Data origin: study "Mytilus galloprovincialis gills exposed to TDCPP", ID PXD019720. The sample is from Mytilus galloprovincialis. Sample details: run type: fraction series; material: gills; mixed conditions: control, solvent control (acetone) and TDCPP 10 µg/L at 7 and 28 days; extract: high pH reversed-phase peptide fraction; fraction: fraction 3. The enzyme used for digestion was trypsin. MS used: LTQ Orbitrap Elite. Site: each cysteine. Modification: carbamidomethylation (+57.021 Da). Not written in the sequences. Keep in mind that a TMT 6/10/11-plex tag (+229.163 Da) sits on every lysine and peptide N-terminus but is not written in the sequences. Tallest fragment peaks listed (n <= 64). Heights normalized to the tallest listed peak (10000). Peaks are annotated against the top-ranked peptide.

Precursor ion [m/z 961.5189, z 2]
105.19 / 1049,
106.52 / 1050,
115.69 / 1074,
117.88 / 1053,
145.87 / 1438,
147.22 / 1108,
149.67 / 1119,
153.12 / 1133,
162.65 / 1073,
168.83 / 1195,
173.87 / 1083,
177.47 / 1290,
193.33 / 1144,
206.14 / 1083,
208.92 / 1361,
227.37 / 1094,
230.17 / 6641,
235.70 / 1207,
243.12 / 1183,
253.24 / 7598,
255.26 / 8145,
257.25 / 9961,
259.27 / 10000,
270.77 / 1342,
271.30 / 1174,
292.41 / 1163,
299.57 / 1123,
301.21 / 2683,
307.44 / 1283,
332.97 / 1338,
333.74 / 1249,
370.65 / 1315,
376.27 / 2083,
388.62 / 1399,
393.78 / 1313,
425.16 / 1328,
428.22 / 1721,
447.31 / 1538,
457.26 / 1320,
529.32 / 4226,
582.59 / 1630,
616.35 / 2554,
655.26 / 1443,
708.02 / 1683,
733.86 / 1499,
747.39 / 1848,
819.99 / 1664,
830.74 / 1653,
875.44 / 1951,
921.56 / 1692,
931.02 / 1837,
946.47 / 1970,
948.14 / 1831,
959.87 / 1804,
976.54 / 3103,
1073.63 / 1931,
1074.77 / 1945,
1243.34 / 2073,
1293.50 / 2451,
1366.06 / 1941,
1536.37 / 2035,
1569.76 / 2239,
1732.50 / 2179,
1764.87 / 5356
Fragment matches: {"376.27": "y1", "447.31": "y2", "976.54": "y7", "301.21": "b1", "529.32": "b3", "616.35": "b4", "747.39": "b5", "875.44": "b6", "946.47": "b7", "230.17": "cleaved tag"}
Ranking:
  ALDSMQASLEAEAK, probability 99%
Theoretical neutral mass: 1921.0232 Da
Mass error: +0.0 ppm
Share of listed intensity explained: 20%
Bonds covered: 8 of 13
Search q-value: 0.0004
Observed mass: 1921.023 Da
Order not shown by the fragments: L2-D3, S8-E12